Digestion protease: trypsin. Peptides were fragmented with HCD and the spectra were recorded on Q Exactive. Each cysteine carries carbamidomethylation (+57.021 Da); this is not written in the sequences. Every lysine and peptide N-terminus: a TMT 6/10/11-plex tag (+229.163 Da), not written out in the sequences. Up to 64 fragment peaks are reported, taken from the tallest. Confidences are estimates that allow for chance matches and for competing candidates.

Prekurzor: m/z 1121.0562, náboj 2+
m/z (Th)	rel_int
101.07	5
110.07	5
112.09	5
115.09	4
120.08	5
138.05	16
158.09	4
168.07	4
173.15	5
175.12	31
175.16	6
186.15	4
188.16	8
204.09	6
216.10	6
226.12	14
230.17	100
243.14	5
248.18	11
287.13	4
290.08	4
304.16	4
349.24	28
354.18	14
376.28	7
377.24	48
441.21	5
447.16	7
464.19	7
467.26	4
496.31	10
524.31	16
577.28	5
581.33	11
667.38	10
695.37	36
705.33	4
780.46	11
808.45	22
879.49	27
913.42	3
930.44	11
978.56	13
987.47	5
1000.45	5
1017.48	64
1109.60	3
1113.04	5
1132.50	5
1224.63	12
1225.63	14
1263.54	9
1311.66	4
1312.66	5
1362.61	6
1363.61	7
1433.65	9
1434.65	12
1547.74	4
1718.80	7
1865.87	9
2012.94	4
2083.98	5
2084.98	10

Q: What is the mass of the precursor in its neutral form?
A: Result 2240.098 Da; calc: (m/z − 1.00728) × 2.

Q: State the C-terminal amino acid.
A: R, that is, arginine.

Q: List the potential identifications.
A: FFGNLAVMDSPQQICER - confident

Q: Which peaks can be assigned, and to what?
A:
immonium Q: 101.07
immonium R-NH3: 112.09
immonium F: 120.08
y1-NH3: 158.09
y1: 175.12
PQ internal: 226.12
whole tag: 230.17
y2-NH3: 287.13
CE internal: 290.08
y2: 304.16
a1: 349.24
PQQ internal: 354.18
b1: 377.24
SPQQ internal: 441.21
y3-NH3: 447.16
y3: 464.19
PQQI internal: 467.26
a2: 496.31
b2: 524.31
y4: 577.28
b3: 581.33
a4: 667.38
b4: 695.37
y5: 705.33
a5: 780.46
b5: 808.45
b6: 879.49
y7-NH3: 913.42
y7: 930.44
b7: 978.56
y8-NH3: 1000.45
y8: 1017.48
b8: 1109.60
y9: 1132.50
b9: 1224.63
b9+i: 1225.63
y10: 1263.54
b10: 1311.66
b10+i: 1312.66
y11: 1362.61
y11+i: 1363.61
y12: 1433.65
y12+i: 1434.65

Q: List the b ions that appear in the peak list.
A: b1, b2, b3, b4, b5, b6, b7, b8, b9 and b10.

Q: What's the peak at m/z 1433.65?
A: m/z 1433.65 is y12: the last 12 residues (AVMDSPQQICER), charge 1+.

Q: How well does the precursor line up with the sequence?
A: m/z calculated: 1121.0533. Resulting error: +2.6 ppm.

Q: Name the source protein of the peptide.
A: 26S proteasome non-ATPase regulatory subunit 5 (Psmd5, Q8BJY1), residues 276 to 292.